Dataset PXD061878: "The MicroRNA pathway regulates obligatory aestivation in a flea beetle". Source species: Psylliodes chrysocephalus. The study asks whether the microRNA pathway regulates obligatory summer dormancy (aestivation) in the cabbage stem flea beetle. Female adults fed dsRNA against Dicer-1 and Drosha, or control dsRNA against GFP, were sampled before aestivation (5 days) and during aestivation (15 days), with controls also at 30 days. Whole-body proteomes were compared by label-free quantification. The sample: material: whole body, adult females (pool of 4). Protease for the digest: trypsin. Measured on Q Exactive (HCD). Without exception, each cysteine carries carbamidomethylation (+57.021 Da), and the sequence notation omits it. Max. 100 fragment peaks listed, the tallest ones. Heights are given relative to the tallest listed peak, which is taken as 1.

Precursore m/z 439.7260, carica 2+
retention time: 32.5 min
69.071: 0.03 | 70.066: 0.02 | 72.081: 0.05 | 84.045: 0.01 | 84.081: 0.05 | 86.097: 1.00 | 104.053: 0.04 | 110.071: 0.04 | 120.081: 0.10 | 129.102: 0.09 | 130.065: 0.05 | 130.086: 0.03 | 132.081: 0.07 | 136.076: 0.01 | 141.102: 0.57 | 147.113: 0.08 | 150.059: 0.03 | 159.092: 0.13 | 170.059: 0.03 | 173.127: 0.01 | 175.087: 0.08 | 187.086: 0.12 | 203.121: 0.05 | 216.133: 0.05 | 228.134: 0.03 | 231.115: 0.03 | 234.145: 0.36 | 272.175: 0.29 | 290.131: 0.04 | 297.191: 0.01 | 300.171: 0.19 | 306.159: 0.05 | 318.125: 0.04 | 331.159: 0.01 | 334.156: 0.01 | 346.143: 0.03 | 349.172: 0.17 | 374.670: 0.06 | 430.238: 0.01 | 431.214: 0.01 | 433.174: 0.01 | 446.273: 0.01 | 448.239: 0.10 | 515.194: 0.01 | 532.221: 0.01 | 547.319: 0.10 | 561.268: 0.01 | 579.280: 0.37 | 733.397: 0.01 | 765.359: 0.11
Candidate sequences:
1) IWMVDSK, 0.99
Mods: none; Chemical formula: C40H63N9O11S; Share of listed intensity explained: 71%; Bond coverage: 6 of 6; Measured neutral mass: 877.437 Da
Explained peaks:
| m/z | ion |
|---|---|
| 86.097 | imm(L/I) |
| 579.280 | y5 |
| 234.145 | y2 |
| 272.175 | a2 |
| 300.171 | b2 |
| 349.172 | y3 |
| 159.092 | imm(W) |
| 765.359 | y6 |
| 448.239 | y4 |
| 129.102 | y1-H2O |
| 147.113 | y1 |
| 374.670 | y6-NH3²⁺ |
| 203.121 | internal-MV-CO |
| 84.081 | imm(K-NH3) |
| 72.081 | imm(V) |
| 216.133 | y2-H2O |
| 318.125 | internal-WM |
| 104.053 | imm(M) |
| 290.131 | internal-WM-CO |
| 130.086 | y1-NH3 |
| 346.143 | internal-MVD |
| 231.115 | internal-MV |
| 433.174 | internal-MVDS |
| 532.221 | internal-WMVD |
| 561.268 | y5-H2O |
| 331.159 | y3-H2O |
| 431.214 | b3 |